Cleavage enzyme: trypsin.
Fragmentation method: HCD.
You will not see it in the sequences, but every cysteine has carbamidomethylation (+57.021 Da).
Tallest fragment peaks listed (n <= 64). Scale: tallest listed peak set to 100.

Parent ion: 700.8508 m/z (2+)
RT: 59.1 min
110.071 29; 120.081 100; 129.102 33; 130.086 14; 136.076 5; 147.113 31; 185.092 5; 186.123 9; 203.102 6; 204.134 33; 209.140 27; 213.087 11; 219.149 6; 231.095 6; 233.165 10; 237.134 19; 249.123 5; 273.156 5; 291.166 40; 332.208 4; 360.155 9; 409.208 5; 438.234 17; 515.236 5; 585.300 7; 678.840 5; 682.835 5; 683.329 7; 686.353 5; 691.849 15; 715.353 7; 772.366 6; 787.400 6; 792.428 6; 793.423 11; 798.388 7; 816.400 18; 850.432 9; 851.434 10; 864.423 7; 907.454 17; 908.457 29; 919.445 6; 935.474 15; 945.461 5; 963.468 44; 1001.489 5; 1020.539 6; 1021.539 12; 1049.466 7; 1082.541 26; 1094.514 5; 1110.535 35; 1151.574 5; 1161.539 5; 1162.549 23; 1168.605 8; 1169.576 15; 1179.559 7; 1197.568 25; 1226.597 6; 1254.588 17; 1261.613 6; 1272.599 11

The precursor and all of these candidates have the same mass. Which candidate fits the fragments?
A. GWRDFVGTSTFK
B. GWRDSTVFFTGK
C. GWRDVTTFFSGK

Answer C: GWRDVTTFFSGK. Ion matches (b and y): 5 for A, 6 for B and 15 for C.

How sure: confident, 99%
Fragment annotation:
* 120.081 = imm F
* 963.468 = b8+
* 291.166 = y3+
* 1110.535 = b9+
* 204.134 = y2+
* 129.102 = y1-H2O+
* 147.113 = y1+
* 1082.541 = a9+
* 1197.568 = b10+
* 816.400 = b7+
* 1254.588 = b11+
* 438.234 = y4+
* 1169.576 = a10+
* 935.474 = a8+
* 691.849 = p-H2O++
* 130.086 = y1-NH3+
* 186.123 = y2-H2O+
* 715.353 = b6+
* 798.388 = b7-H2O+
* 1179.559 = b10-H2O+
* 585.300 = y5+
* 1226.597 = a11+
* 203.102 = internal-TT
* 787.400 = y7+
* 515.236 = b4+
* 1001.489 = y9+
* 273.156 = y3-H2O+
* 945.461 = b8-H2O+
* 686.353 = y6+
* 249.123 = internal-TF
* 185.092 = internal-TT-H2O